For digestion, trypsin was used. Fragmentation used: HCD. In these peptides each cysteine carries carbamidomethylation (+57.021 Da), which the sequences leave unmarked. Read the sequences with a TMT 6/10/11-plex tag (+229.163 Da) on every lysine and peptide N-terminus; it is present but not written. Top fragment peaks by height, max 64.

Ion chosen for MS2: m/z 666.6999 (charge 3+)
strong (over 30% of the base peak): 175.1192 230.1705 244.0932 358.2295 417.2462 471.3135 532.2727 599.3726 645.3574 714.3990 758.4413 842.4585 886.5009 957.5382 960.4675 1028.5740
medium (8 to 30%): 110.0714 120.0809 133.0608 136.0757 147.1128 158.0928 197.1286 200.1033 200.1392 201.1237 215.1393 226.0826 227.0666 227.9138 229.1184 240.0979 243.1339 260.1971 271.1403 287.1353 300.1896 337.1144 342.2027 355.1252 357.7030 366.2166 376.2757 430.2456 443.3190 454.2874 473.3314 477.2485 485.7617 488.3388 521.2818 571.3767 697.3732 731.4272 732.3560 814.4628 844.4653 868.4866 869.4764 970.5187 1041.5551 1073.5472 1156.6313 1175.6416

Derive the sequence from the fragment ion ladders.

Precursor (3+) at m/z 666.6999: neutral mass 1997.078 Da.

y ions read from the C-terminal end; the starting point is water plus a proton (19.018):
y1 175.1192: +156.1014 = R
y3 417.2462: +242.1270 = a gap that may be E + L/I (this step gives no order)
y4 532.2727: +115.0265 = D
y5 645.3574: +113.0847 = L/I
y6 758.4413: +113.0839 = L/I
y7 886.5009: +128.0596 = Q
y8 957.5382: +71.0373 = A
y9 1028.5740: +71.0358 = A
y10 1156.6313: +128.0573 = Q
Gap between the last y ion and the whole peptide (MH+): 841.45 = a gap, left open

b ladder, read from the N-terminal end, beginning with a proton (1.007):
b1 358.2295: +357.2222 = Q with the terminal +229.16
b2 471.3135: +113.0840 = L/I
b3 599.3726: +128.0591 = Q
b4 714.3990: +115.0264 = D
b5 842.4585: +128.0595 = Q
b6 970.5187: +128.0602 = Q
b7 1041.5551: +71.0364 = A

These steps get as far as QLQDQQAAQLLD[242.1270]R, leaving the gaps open. Read L as L or I.

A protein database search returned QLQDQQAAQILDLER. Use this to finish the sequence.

242.1270 Da is LE, whose residues add up to 242.127.
Total: 1997.074 Da calculated, 1997.078 Da from the precursor.

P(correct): 0.99
Identified fragments: 158.0928 (y_1-NH3) | 175.1192 (y_1) | 200.1033 (int(QA)) | 201.1237 (int(LD-CO)) | 215.1393 (int(LE-CO)) | 229.1184 (int(LD)) | 230.1705 (tag ion) | 243.1339 (int(LE)) | 244.0932 (int(QD)) | 271.1403 (int(QAA)) | 287.1353 (y_2-NH3) | 342.2027 (int(ILD)) | 358.2295 (b_1) | 417.2462 (y_3) | 443.3190 (a_2) | 454.2874 (b_2-NH3) | 471.3135 (b_2) | 532.2727 (y_4) | 571.3767 (a_3) | 599.3726 (b_3) | 645.3574 (y_5) | 697.3732 (b_4-NH3) | 714.3990 (b_4) | 758.4413 (y_6) | 814.4628 (a_5) | 842.4585 (b_5) | 868.4866 (y_7-H2O) | 869.4764 (y_7-NH3) | 886.5009 (y_7) | 957.5382 (y_8) | 970.5187 (b_6) | 1028.5740 (y_9) | 1041.5551 (b_7) | 1156.6313 (y_10)